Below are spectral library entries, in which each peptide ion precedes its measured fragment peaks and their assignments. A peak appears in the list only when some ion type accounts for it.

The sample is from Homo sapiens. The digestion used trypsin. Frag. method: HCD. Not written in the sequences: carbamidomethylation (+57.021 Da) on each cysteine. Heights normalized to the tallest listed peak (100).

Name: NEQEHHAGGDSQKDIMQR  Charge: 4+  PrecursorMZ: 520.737
101.071=28 "imm. Q"
102.055=32 "imm. E"
110.071=71 "imm. H"
129.066=10 "internal AG"
175.119=28 "y1"
209.103=8 "internal HA"
216.097=50 "a2"
226.082=19 "b2-H2O"
244.092=22 "b2"
267.108=8 "internal EH"
303.177=15 "y2"
395.715=20 "y6²⁺"
434.217=51 "y3"
481.564=14 "y13³⁺"
503.260=34 "y8²⁺"
527.250=18 "y14³⁺"
538.212=13 "b10²⁺"
547.301=62 "y4"
570.265=10 "y15³⁺"
570.599=12 "y15³⁺ 13C"
612.951=10 "y16³⁺"
617.795=31 "y11²⁺"
653.315=36 "y12²⁺"
655.965=11 "y17³⁺"
662.328=100 "y5"
721.843=32 "y13²⁺"
790.426=25 "y6"
Est. probability: 0.99

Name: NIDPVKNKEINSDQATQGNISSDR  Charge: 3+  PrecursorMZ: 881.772
101.071=8 "imm. Q"
158.092=5 "y1-NH3"
169.134=11 "internal PV-CO"
175.119=33 "y1"
185.092=4 "internal DP-CO"
197.129=7 "internal PV"
200.139=100 "a2"
202.082=6 "internal NS"
211.108=11 "b2-NH3"
213.086=5 "internal DP"
216.097=4 "internal DQ-CO"
228.134=34 "b2"
230.113=4 "internal TQ"
244.092=4 "internal DQ"
290.145=4 "y2"
312.155=4 "internal DPV"
325.223=6 "internal PVK"
326.134=8 "b3-NH3"
343.162=15 "b3"
377.178=7 "y3"
464.210=27 "y4"
567.358=4 "internal PVKNK"
577.294=10 "y5"
691.339=10 "y6"
748.358=45 "y7"
764.388=5 "b7-NH3"
859.398=10 "y8-NH3"
876.416=24 "y8"
959.451=5 "y9-H2O"
977.466=39 "y9"
1031.473=4 "y10-NH3"
1048.502=25 "y10"
1142.566=7 "y21-NH3²⁺"
1151.073=4 "y21²⁺"
1176.550=9 "y11"
1291.581=5 "y12"
1378.629=7 "y13"
1492.658=5 "y14"
Est. probability: 0.99

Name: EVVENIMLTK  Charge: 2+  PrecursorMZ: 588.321
129.103=8 "y1-H2O"
147.113=8 "y1"
201.123=100 "a2"
229.118=57 "b2"
244.092=8 "internal EN"
248.161=11 "y2"
310.175=13 "b3-H2O"
361.244=13 "y3"
492.285=48 "y4"
719.409=68 "y6"
848.451=83 "y7"
947.520=51 "y8"
Est. probability: 0.99

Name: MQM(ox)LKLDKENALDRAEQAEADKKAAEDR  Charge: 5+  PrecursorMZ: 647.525
175.118=28 "y1"
243.079=11 "b2-NH3"
244.128=8 "internal DK"
260.105=30 "b2"
290.145=24 "y2"
345.181=23 "y6²⁺"
407.140=13 "b3"
409.228=80 "y7²⁺"
490.224=31 "y4"
502.260=11 "y9²⁺"
561.261=100 "y5"
634.721=13 "precursor-CH4SO⁵⁺"
634.922=17 "precursor-CH4SO⁵⁺ 13C"
635.122=17 "precursor-CH4SO⁵⁺ 13C2"
635.322=13 "precursor-CH4SO⁵⁺ 13C3"
639.319=11 "y17³⁺"
662.997=11 "y18³⁺"
689.355=45 "y6"
701.011=25 "y19³⁺"
744.025=19 "y20³⁺"
786.724=8 "y21³⁺"
825.066=11 "y22³⁺"
862.761=10 "y23³⁺"
Est. probability: 0.98